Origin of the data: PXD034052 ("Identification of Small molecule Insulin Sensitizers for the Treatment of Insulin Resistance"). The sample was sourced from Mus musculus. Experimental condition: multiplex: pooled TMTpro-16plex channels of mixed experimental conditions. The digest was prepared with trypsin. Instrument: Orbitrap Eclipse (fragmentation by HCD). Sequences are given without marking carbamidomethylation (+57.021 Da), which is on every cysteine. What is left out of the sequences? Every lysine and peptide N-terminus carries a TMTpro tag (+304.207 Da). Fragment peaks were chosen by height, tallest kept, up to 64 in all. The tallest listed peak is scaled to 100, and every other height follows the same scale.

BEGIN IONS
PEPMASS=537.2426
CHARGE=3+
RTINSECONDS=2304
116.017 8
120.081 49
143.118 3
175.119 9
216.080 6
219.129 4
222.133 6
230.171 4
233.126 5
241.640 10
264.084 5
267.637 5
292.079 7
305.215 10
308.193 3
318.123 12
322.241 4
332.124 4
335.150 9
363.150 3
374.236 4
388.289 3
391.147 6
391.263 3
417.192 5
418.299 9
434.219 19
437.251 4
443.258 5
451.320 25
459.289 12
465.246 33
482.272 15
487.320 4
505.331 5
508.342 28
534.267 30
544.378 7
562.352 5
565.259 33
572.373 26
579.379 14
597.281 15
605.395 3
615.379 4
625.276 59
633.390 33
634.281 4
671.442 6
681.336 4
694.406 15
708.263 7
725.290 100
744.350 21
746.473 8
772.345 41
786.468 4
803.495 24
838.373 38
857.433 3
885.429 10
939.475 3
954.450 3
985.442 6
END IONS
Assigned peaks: y1 +R at 175.119, y2 +C at 335.150, y3 +V at 434.219, y4 +M at 565.259, y5 +C at 725.290, y5^2 at 363.150, y6 +L at 838.373, y7 +F at 985.442, b1 +C at 465.246, b2 +C at 625.276, b3 +F at 772.345, b4 +L at 885.429, y2-NH3 at 318.123, y3-NH3 at 417.192, y5-NH3 at 708.263, a1 at 437.251, a2 at 597.281, a3 at 744.350, a4 at 857.433, internal CM-CO at 264.084, internal CM at 292.079, internal CMV at 391.147, F immonium at 120.081, cleaved tag at 305.215
Ranked matches:
#1 CCFLCMVCR [99%]
Monoisotopic mass: 1608.7028 Da | Precursor error: +2.0 ppm | Intensity explained: 58% | Bonds covered: 8 of 8 | Neutral mass: 1608.706 Da | Order not fixed by the main ion series: none